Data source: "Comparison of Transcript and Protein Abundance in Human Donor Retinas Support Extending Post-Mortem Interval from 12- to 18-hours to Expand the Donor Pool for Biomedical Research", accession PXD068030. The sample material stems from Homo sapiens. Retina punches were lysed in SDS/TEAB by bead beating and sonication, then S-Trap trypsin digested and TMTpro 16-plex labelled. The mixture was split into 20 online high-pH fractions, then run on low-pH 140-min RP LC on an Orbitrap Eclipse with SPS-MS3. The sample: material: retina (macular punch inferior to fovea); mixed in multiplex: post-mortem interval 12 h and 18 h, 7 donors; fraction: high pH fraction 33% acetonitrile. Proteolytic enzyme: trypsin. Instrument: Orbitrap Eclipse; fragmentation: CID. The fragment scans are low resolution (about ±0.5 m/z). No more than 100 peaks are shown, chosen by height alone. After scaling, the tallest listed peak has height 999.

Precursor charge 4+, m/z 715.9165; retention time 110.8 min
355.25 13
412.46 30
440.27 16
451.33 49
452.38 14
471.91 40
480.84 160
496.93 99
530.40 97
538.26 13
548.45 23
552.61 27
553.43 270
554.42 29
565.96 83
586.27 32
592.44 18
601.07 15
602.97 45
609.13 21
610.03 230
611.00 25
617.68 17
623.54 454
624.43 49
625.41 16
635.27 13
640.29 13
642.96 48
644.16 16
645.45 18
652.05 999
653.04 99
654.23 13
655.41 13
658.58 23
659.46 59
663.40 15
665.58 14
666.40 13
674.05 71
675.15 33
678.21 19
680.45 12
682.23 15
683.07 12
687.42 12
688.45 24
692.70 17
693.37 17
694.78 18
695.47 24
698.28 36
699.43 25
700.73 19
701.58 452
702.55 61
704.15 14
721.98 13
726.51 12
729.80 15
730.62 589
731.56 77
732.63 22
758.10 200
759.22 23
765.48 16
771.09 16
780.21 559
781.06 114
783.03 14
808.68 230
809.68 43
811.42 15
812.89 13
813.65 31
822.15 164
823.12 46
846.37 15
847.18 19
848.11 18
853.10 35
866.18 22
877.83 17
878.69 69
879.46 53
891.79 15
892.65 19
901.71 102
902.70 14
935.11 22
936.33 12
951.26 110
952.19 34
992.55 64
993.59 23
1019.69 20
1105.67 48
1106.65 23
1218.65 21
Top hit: (+304.21)-LSTSEGLILQLVGDAVHPQFK(+304.21) [99%]
Modifications: a TMTpro tag on the N-terminus and a TMTpro tag on K21
Formula: C118[13C]14H216N28[15N]4O37
Bonds covered: 12 of 20
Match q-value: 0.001
Source protein: Isochorismatase domain-containing protein 2 (ISOC2, Q96AB3)
Protein positions: 158-178
Organism: Homo sapiens
Peptide ends: one end was not made by the enzyme
Residues the ladder does not order: L1-L7, P18-F20
Peak annotations: 451.33 y_1, 480.84 y_5(2+), 530.40 y_6(2+), 565.96 y_7(2+), 623.54 y_8(2+), 652.05 y_9(2+), 701.58 y_10(2+), 758.10 y_11(2+), 822.15 y_12(2+), 878.69 y_13(2+), 935.11 y_14(2+), 992.55 b_7, 496.93 b_7(2+), 1105.67 b_8, 553.43 b_8(2+), 1218.65 b_9, 610.03 b_9(2+), 674.05 b_10(2+), 730.62 b_11(2+), 780.21 b_12(2+), 808.68 b_13(2+), 866.18 b_14(2+), 901.71 b_15(2+), 951.26 b_16(2+), 1019.69 b_17(2+), 452.38 y_1 13C, 993.59 b_7 13C, 1106.65 b_8 13C